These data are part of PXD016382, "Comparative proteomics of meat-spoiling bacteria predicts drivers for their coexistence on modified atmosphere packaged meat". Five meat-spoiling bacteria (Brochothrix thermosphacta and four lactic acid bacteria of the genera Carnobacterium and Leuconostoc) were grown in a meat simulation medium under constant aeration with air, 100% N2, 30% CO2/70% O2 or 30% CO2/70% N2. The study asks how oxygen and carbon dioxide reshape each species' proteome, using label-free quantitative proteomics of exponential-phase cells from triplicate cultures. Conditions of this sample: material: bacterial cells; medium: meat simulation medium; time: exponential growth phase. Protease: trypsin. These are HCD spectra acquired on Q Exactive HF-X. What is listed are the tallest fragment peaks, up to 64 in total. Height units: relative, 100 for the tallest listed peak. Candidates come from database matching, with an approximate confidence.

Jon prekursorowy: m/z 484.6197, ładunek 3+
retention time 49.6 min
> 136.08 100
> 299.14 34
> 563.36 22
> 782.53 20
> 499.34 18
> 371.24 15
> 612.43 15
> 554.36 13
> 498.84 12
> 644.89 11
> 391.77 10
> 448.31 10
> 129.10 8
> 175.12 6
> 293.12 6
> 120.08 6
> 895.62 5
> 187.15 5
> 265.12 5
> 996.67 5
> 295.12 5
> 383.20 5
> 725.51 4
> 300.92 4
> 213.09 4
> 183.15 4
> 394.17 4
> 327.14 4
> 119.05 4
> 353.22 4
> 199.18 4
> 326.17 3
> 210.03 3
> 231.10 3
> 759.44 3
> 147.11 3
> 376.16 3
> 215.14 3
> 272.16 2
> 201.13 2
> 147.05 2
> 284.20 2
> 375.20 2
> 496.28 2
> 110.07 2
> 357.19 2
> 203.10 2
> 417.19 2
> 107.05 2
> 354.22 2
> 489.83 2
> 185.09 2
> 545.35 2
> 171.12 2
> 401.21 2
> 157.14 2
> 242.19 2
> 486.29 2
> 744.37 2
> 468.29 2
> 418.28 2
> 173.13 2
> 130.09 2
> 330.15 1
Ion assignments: 136.08 is imm(Y), 171.12 is LG internal, 175.12 is y1, 187.15 is TL-28 internal, 203.10 is ET-28 internal, 213.09 is ET-18 internal, 215.14 is TL internal, 231.10 is ET internal, 242.19 is LK internal, 265.12 is YE-28 internal, 272.16 is TLG internal, 284.20 is LGL internal, 293.12 is YE internal, 299.14 is a2, 327.14 is b2, 354.22 is y3-17, 371.24 is y3, 376.16 is YET-18 internal, 391.77 is y7^2, 394.17 is YET internal, 401.21 is ETLG internal, 448.31 is y8^2, 489.83 is y9-18^2, 498.84 is y9^2, 499.34 is y4, 554.36 is y10-18^2, 563.36 is y10^2, 612.43 is y5, 644.89 is y11^2, 725.51 is y6, 782.53 is y7, 895.62 is y8, 996.67 is y9
Top hit: YYETLGLLKPVR
Certainty: confident
Runners-up: nothing close
Molecular formula: C69H110N16O18
Error: +13.0 ppm
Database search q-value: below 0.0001
Residues the ladder does not order: P10-V11